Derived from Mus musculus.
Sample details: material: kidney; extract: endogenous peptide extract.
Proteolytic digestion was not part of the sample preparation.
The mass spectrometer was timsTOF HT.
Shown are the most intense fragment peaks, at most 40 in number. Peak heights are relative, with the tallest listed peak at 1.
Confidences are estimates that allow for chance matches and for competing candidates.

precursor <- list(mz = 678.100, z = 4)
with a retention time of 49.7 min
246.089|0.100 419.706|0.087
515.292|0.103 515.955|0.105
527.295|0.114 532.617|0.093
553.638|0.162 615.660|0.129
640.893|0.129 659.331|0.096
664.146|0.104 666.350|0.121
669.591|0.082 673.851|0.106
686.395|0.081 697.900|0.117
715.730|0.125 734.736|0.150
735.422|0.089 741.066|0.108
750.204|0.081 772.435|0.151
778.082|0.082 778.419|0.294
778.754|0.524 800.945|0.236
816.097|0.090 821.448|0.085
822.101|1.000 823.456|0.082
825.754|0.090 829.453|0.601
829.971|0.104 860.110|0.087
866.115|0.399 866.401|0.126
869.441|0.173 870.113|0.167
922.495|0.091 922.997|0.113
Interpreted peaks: 772.435 = y13^2, 515.292 = y13^3, 800.945 = y14^2 +G, 829.453 = y15^2 +G, 922.495 = y16^2 +W, 778.419 = y20^3, 822.101 = y21^3 +M, 246.089 = b2 +NM, 866.401 = b7, 816.097 = b21^3, 673.851 = prec-17^4, 778.754 = y20^3 M+1, 922.997 = y16^2 M+1
Candidate sequences: {"NMMLRGYWGGPAFLRKLFHLGMN": "probable"}
Mods: none
Elemental formula: C125H189N35O27S3
Bonds covered: 7 of 22
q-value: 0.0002
Source protein: Sulfide:quinone oxidoreductase, mitochondrial (Sqor, Q9R112)
Protein's organism: Mus musculus
Observed mass: 2708.371 Da